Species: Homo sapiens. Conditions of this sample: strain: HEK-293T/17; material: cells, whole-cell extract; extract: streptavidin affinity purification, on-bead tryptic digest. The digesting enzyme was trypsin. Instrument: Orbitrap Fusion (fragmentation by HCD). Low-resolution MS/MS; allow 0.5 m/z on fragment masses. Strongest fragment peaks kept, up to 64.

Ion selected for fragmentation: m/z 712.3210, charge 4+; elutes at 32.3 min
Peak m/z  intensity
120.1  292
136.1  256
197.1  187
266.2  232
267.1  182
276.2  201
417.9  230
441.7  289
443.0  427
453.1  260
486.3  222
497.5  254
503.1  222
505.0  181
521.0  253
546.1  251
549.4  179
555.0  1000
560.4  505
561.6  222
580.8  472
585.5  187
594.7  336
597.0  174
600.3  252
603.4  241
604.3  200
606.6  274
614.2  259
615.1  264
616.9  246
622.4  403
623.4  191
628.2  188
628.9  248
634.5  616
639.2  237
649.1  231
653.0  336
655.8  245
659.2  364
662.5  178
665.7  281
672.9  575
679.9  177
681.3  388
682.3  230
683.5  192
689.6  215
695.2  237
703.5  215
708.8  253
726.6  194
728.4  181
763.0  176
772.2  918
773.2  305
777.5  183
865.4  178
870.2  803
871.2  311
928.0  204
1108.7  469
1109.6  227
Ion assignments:
  486.3 y4
  614.2 y5 +Q
  777.5 y6 +Y
  505.0 y9++ +SSG
  634.5 y12++ +GSD
  772.2 y14++ +FQ
  870.2 y16++ +PV
  266.2 b2 +KH
  622.4 b5 +QEV
  865.4 b7 +QD
  497.5 b8++ +Q
  1108.7 b9 +D
  555.0 b9++
  603.4 b10++ +P
  653.0 b11++ +V
  726.6 b12++ +F
  120.1 immonium F
  136.1 immonium Y
  623.4 b5 isotope
  1109.6 b9 isotope
ID: KHQEVQDQDPVFQGSDSSGYQSDHK - 99%
Mods: none
Formula: C119H176N36O46
Intensity explained: 39%
Cleavages seen: 13 of 24
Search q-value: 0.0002
From protein: DNA-directed RNA polymerase I subunit RPA43 (POLR1F, Q3B726)
Location: 283-307
Neutral mass: 2845.255 Da